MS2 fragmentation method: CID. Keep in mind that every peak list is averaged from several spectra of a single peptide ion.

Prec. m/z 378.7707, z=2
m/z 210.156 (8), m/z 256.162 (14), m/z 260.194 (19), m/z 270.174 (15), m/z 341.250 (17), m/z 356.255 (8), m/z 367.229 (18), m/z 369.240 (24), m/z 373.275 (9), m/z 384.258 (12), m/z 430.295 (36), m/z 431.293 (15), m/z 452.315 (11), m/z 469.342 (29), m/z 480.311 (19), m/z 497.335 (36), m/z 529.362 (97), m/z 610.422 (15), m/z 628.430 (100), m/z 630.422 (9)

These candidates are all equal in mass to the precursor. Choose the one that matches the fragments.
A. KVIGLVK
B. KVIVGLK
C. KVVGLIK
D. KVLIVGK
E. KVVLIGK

Option C.

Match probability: 99%
Marked peaks:
628.430 y6+
529.362 y5+
497.335 b5+
430.295 y4+
469.342 a5+
369.240 int. VVGL
260.194 y2+
480.311 b5-NH3+
367.229 b4-NH3+
610.422 b6+
270.174 int. VGL
431.293 y4+ isotope
256.162 int. VVG
384.258 b4+
373.275 y3+
356.255 y3-NH3+
210.156 b2-H2O+